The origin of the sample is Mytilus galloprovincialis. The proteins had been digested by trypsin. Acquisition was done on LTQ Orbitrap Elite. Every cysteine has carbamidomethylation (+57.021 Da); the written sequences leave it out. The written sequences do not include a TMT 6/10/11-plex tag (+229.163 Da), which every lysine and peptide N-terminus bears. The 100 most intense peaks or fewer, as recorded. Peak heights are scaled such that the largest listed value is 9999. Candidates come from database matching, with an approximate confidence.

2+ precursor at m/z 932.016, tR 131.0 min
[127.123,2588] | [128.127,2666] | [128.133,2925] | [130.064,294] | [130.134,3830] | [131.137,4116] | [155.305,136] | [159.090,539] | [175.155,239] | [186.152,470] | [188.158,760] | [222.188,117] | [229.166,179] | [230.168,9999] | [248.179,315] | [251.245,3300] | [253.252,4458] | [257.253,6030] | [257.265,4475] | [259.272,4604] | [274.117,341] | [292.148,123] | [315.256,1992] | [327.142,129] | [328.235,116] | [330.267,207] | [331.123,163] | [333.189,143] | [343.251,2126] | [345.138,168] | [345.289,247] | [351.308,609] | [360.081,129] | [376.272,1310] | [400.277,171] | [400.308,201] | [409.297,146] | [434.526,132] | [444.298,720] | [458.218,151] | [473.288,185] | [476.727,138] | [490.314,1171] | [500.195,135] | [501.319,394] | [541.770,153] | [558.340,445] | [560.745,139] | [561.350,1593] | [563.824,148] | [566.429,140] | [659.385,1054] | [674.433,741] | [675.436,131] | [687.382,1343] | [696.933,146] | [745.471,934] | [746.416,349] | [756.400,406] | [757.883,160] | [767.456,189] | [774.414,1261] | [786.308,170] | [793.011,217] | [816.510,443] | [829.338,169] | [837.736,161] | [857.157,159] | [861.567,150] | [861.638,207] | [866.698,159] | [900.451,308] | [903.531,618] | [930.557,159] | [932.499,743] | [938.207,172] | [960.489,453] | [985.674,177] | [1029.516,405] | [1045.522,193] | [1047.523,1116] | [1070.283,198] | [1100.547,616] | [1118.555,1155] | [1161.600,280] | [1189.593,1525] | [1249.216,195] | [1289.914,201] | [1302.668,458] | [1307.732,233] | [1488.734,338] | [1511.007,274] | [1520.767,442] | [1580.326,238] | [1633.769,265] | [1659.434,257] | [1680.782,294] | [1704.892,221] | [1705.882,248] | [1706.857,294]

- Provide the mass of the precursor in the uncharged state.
  The m/z less the proton mass (1.00728), all multiplied by 2, is 1862.017 Da.

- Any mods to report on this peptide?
  No modifications to list.

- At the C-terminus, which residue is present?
  Lysine (K)

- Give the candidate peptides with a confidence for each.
  ITGGESWSAALANK (near certain)

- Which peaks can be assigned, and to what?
  127.123 tag reporter, 128.127 tag reporter, 128.133 tag reporter, 130.134 tag reporter, 131.137 tag reporter, 159.090 imm(W), 230.168 whole tag, 315.256 a1, 331.123 internal-GGES, 343.251 b1, 345.138 internal-TGGE, 376.272 y1, 444.298 b2, 473.288 y2-NH3, 490.314 y2, 501.319 b3, 558.340 b4, 561.350 y3, 659.385 a5, 674.433 y4, 675.436 y4 isotope, 687.382 b5, 745.471 y5, 746.416 a6, 756.400 b6-H2O, 774.414 b6, 816.510 y6, 903.531 y7, 932.499 a7, 960.489 b7, 1029.516 b8-H2O, 1047.523 b8, 1100.547 b9-H2O, 1118.555 b9, 1161.600 a10, 1189.593 b10, 1302.668 b11, 1520.767 y13